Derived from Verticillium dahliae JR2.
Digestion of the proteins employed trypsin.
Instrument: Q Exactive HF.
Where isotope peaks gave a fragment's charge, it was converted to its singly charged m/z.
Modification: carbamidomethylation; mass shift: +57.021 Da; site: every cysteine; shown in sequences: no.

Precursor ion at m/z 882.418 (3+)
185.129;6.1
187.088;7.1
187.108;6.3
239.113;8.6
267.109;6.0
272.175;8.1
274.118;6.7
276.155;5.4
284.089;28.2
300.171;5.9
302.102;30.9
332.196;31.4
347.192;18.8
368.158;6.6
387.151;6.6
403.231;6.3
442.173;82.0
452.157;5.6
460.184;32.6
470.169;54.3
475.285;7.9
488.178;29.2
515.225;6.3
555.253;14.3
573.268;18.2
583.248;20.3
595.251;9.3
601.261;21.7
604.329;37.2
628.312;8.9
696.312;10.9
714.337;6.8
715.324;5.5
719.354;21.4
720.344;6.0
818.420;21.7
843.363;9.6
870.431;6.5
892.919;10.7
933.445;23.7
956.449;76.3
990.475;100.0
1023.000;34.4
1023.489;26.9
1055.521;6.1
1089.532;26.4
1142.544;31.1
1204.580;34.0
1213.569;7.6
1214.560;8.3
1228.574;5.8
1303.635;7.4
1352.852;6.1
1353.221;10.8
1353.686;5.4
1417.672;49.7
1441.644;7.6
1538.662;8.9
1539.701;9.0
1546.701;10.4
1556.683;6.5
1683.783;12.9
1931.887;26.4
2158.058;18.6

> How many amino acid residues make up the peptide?
Residues: 24.

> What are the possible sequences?
1. EGDWILFTHEGGVDVGDVDEKAEK | very high, 99%

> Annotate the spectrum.
276.155: y2
347.192: y3
475.285: y4
604.329: y5
719.354: y6
818.420: y7
933.445: y8
990.475: y9
1089.532: y10
1204.580: y11
1303.635: y12
1417.672: y14
1546.701: y15
1683.783: y16
892.919: y17++
1931.887: y18
1023.000: y19++
2158.058: y20
302.102: b3
488.178: b4
601.261: b5
714.337: b6
1228.574: b10
1556.683: b14
284.089: b3-H2O
470.169: b4-H2O
583.248: b5-H2O
1538.662: b14-H2O
460.184: a4
573.268: a5
239.113: TH internal
267.109: HE internal
272.175: WI-CO internal
300.171: WI internal
368.158: THE internal
387.151: DVGD internal
515.225: FTHE internal